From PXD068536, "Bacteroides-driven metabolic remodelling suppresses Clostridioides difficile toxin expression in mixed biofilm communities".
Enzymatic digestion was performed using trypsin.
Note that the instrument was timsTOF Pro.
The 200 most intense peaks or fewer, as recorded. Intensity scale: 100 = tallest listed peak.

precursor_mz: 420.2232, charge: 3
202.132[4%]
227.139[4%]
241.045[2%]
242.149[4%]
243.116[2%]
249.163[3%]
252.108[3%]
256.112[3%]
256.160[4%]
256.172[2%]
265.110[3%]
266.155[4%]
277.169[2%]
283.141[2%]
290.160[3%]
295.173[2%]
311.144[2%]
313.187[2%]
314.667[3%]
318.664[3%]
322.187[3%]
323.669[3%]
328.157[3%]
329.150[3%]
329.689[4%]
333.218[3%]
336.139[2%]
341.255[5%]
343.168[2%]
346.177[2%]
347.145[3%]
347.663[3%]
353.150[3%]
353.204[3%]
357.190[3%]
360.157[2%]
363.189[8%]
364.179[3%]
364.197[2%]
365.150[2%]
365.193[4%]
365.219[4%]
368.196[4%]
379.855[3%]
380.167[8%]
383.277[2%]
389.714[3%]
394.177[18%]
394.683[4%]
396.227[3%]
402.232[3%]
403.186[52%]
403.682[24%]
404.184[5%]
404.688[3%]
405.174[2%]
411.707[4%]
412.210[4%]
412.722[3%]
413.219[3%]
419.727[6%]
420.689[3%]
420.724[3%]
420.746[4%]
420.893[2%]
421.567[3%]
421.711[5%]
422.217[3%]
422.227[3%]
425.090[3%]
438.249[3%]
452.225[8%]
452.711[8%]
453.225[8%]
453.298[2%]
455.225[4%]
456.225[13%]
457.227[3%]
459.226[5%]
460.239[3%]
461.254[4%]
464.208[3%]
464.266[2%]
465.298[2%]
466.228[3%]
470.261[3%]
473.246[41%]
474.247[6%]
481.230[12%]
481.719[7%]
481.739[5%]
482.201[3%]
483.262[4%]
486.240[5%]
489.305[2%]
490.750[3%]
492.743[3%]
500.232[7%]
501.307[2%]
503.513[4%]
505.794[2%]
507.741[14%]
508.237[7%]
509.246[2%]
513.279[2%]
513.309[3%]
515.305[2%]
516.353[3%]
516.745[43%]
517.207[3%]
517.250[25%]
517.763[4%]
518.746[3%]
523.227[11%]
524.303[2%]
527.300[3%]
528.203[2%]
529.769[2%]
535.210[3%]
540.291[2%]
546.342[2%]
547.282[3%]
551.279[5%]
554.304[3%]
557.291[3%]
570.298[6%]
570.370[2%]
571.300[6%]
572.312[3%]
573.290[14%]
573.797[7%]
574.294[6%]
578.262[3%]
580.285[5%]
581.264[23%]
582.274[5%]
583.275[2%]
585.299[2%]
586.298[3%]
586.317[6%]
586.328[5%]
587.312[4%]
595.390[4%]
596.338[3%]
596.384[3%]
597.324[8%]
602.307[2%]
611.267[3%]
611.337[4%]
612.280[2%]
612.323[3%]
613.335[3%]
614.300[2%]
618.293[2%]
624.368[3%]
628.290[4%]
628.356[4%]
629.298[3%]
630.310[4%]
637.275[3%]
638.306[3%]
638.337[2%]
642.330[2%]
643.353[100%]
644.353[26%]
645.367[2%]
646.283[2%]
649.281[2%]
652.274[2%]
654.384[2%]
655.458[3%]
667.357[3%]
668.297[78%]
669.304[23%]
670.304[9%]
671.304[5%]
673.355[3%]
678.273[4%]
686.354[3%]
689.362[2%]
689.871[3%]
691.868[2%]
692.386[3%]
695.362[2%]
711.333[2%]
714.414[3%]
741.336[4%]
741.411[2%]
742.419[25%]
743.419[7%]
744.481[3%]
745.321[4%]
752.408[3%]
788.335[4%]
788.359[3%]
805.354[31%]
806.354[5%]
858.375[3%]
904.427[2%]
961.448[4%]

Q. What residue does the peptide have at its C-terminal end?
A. R = arginine.

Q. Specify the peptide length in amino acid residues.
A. It contains 11 residues.

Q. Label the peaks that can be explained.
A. 452.23: y3 +YNR, 581.26: y4 +E, 668.30: y5 +S, 805.35: y6 +H, 403.19: y6(2+), 904.43: y7 +V, 452.71: y7(2+), 961.45: y8 +G, 481.23: y8(2+), 516.75: y9(2+) +A, 573.29: y10(2+) +I, 788.34: y6-NH3, 394.18: y6-H2O(2+), 507.74: y9-H2O(2+), 242.15: internal IAG, 365.19: internal AGVH, 517.21: internal HSEY, 394.68: y6-H2O(2+) iso1, 517.25: y9(2+) iso1, 669.30: y5 iso1, 670.30: y5 iso2, 671.30: y5 iso3, 806.35: y6 iso1

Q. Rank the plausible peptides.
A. LIAGVHSEYNR
Reliability: 99%

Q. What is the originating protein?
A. DUF6242 domain-containing protein (F2Y51_07085, A0A4Q5HVW2), residues 262 to 272; the same sequence is also encoded elsewhere (other genes: 1).

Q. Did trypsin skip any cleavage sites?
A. None present.